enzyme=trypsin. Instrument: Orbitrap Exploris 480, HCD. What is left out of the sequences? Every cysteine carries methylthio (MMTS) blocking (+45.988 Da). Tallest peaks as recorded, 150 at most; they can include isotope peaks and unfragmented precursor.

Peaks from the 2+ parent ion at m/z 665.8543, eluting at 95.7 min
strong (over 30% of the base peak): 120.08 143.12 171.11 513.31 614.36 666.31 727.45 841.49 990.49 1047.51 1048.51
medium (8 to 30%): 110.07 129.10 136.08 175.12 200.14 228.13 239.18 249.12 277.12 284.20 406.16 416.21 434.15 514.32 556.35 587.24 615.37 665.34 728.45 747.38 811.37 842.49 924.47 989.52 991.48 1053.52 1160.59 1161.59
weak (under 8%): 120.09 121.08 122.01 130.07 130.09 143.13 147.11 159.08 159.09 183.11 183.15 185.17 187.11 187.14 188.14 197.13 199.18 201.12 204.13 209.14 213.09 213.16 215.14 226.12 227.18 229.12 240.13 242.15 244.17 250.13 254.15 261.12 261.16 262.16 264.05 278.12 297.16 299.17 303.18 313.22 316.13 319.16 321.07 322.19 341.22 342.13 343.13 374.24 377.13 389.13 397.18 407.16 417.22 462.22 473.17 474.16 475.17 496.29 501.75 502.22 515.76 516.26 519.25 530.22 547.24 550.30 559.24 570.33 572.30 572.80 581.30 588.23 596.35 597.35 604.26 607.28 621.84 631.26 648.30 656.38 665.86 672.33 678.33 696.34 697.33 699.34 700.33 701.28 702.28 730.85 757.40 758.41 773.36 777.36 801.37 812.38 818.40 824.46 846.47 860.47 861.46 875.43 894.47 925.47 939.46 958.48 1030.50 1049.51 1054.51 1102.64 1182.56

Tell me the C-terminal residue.
The residue is arginine (R).

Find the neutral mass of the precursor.
1329.694 Da [(m/z − 1.00728) × 2].

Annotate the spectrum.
[(175.12, "y1 +R"), (303.18, "y2 +Q"), (513.31, "y4 +PL"), (614.36, "y5 +T"), (727.45, "y6 +I"), (841.49, "y7 +N"), (990.49, "y8 +C"), (1047.51, "y9 +G"), (1160.59, "y10 +L"), (171.11, "b2 +GL"), (284.20, "b3 +L"), (341.22, "b4 +G"), (604.26, "b6 +CN"), (496.29, "y4-NH3"), (596.35, "y5-H2O"), (824.46, "y7-NH3"), (587.24, "b6-NH3"), (699.34, "b7-H2O"), (143.12, "a2"), (313.22, "a4"), (187.14, "internal IT-CO"), (197.13, "internal IT-H2O"), (199.18, "internal LL-CO"), (200.14, "internal NI-CO"), (215.14, "internal IT"), (227.18, "internal LL"), (228.13, "internal NI"), (242.15, "internal LQ"), (264.05, "internal CN"), (321.07, "internal GCN"), (377.13, "internal CNI"), (434.15, "internal LGCN"), (514.32, "y4 M+1"), (588.23, "b6-NH3 M+1"), (615.37, "y5 M+1"), (728.45, "y6 M+1"), (842.49, "y7 M+1"), (991.48, "y8 M+1"), (1048.51, "y9 M+1"), (1049.51, "y9 M+2"), (1161.59, "y10 M+1")]

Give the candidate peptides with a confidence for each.
GLLGCNITPLQR
Confidence: 99%

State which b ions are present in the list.
b2, b3, b4 and b6.

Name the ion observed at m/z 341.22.
mz=341.22; ion=b4; description=the first 4 residues (GLLG), charge 1+